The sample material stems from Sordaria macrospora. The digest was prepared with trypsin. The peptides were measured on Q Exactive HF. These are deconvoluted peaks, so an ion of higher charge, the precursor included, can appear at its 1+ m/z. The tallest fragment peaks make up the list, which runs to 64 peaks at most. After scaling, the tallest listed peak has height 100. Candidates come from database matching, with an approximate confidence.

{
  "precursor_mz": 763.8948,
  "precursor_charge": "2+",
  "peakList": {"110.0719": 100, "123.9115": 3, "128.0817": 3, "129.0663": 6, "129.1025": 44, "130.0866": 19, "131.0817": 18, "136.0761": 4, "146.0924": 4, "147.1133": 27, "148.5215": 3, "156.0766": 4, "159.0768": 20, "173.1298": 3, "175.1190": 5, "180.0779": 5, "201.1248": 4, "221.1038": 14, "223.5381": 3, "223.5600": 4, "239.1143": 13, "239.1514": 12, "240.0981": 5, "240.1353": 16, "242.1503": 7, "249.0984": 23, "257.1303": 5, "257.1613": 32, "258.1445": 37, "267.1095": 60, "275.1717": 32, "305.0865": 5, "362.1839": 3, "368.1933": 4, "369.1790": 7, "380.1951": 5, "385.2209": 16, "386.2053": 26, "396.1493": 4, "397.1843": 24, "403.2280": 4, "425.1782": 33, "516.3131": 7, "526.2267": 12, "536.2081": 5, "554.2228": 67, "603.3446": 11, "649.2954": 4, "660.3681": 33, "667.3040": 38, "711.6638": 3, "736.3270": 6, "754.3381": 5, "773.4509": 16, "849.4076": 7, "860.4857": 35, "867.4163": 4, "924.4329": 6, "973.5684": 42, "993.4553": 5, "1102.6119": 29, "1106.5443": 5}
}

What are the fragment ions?
y1 at 147.1133; y2 at 275.1717; y3 at 403.2280; y4 at 516.3131; y5 at 603.3446; y6 at 660.3681; y7 at 773.4509; y8 at 860.4857; y9 at 973.5684; y10 at 1102.6119; b2 at 159.0768; b4 at 425.1782; b5 at 554.2228; b6 at 667.3040; b7 at 754.3381; b8 at 867.4163; b9 at 924.4329; y1-H2O at 129.1025; y1-NH3 at 130.0866; y2-H2O at 257.1613; y2-NH3 at 258.1445; y3-H2O at 385.2209; y3-NH3 at 386.2053; b5-H2O at 536.2081; b6-H2O at 649.2954; b7-H2O at 736.3270; b8-H2O at 849.4076; b10-H2O at 993.4553; b11-H2O at 1106.5443; a2 at 131.0817; a4 at 397.1843; a5 at 526.2267; internal-LS-CO at 173.1298; internal-LS at 201.1248; internal-EH-CO at 239.1143; internal-LQ at 242.1503; internal-EH-H2O at 249.0984; internal-EH at 267.1095; internal-HEL-H2O at 362.1839; internal-HEL at 380.1951; internal-EHE at 396.1493; imm. H at 110.0719

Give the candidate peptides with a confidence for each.
- SAEHELSLGSLQQK 99%

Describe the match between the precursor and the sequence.
Referenced to the computed m/z of 763.8941, the error is +0.9 ppm.

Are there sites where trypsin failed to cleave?
No.